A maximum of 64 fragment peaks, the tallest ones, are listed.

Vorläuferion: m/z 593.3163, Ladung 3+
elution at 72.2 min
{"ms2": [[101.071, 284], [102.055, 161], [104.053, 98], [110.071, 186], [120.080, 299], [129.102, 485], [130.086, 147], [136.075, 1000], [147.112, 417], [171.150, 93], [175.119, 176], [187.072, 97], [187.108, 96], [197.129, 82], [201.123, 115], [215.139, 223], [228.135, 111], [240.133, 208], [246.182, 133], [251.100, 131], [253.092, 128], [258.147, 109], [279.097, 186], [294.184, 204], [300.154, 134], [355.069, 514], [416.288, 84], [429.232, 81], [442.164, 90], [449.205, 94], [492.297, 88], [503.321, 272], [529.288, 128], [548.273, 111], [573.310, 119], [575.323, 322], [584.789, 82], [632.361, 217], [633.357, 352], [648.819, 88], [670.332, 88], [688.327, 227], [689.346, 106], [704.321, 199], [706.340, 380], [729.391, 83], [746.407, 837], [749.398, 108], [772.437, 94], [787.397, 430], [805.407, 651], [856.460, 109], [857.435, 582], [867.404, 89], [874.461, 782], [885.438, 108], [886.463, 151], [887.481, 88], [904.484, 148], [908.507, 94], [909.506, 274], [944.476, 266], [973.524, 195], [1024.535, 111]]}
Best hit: EKIGYDVVQNESGLVK
Confidence in the match: 99%
Modifications: none
Formula: C78H128N20O27
Calculated mass: 1776.9258 Da
Mass error: +0.7 ppm
Intensity explained: 60%
Bonds covered: 10 of 15
Measured neutral mass: 1776.927 Da
Order not shown by the fragments: E1-K2, I3-D6, G13-L14
Ions assigned:
101.07  imm(Q)
102.06  a1
129.10  y1-H2O
130.09  y1-NH3
136.08  imm(Y)
147.11  y1
228.14  internal VQ
240.13  b2-H2O
246.18  y2
258.15  b2
416.29  y4
449.21  internal IGYD
503.32  y5
573.31  b5-H2O
632.36  y6
688.33  b6-H2O
706.34  b6
729.39  y7-NH3
746.41  y7
787.40  b7-H2O
805.41  b7
856.46  y8-H2O
857.44  y8-NH3
874.46  y8
886.46  b8-H2O
904.48  b8
973.52  y9
Likely interfering peptide: YDYLTANSLK, 2+, precursor 594.30. Ions: b2 279.10, b3 442.16, y6 633.36, y8 909.51, y9 1024.54

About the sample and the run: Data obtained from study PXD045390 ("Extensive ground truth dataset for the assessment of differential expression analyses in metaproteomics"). The proteins had been digested by trypsin. Spectra from Orbitrap Exploris 480, fragmentation method HCD.